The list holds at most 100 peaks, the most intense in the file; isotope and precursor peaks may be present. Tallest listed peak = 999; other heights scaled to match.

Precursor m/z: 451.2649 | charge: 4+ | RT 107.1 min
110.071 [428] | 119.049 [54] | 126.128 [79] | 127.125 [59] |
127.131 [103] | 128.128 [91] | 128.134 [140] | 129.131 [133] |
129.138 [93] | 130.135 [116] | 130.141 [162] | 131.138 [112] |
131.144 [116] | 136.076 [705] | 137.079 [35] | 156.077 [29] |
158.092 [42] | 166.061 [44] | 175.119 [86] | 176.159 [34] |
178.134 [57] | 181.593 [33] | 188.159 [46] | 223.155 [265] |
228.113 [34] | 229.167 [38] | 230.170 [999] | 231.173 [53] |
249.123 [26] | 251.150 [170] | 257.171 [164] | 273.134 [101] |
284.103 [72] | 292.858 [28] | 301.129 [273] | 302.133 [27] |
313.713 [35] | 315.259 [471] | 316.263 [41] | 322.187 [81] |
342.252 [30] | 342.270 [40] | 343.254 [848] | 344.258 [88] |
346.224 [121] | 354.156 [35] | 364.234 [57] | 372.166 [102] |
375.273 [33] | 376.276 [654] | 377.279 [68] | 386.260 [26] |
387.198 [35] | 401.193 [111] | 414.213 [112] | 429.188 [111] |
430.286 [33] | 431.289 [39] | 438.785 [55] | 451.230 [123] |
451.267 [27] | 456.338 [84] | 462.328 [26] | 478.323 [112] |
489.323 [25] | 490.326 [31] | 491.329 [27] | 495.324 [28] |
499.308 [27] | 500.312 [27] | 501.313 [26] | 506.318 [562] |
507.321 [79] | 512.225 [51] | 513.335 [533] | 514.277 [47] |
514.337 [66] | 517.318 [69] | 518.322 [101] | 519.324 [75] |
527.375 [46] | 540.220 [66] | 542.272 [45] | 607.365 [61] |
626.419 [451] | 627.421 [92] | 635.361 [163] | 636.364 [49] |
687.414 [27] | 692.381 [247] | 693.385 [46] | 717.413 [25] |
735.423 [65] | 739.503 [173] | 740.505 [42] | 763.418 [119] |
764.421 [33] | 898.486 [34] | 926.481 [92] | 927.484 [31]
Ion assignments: y1 376.276, y2 513.335, y2++ 257.171, y3 626.419, y3++ 313.713, y4 739.503, y5++ 438.785, y5+++ 292.858, b1 343.254, b2 506.318, b3 635.361, b4 692.381, b5 763.418, b6 926.481, y2-H2O 495.324, a1 315.259, a2 478.323, a3 607.365, a5 735.423, a6 898.486, p++++ 451.267, int. HI-CO 223.155, int. HI 251.150, int. YH-CO 273.134, int. YH 301.129, int. HIL 364.234, int. AYH 372.166, int. YHI 414.213, int. GAYH 429.188, immonium H 110.071, immonium Y 136.076, tag ion 230.170, reporter ion 126.128, reporter ion 127.125, reporter ion 127.131, reporter ion 128.128, reporter ion 128.134, reporter ion 129.131, reporter ion 129.138, reporter ion 130.135, reporter ion 130.141, reporter ion 131.138, reporter ion 131.144, immonium Y M+1 137.079, tag ion M+1 231.173, int. YH M+1 302.133, a1 M+1 316.263, b1 M+1 344.258, y1 M+1 377.279, b2 M+1 507.321, y2 M+1 514.337, y3 M+1 627.421, b3 M+1 636.364, b4 M+1 693.385, y4 M+1 740.505, b5 M+1 764.421, b6 M+1 927.484
Candidate: [+229.1629]-IYEGAYHILHK[+229.1629]
Estimated confidence: 99%
Chemical formula: C80[13C]8H134N18[15N]2O20
Error: +0.7 ppm
Explained intensity: 83%
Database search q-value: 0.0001
Observed mass: 1801.030 Da

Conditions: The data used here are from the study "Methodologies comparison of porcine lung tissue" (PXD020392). Species of origin: Sus scrofa domesticus. Sample details: material: lung tissue; tmt mix: control and hydrogen sulfide inhalation lung samples; fraction: fraction 4. Digest: trypsin. The measurements used Orbitrap Fusion Lumos as the mass spectrometer and HCD for fragmentation.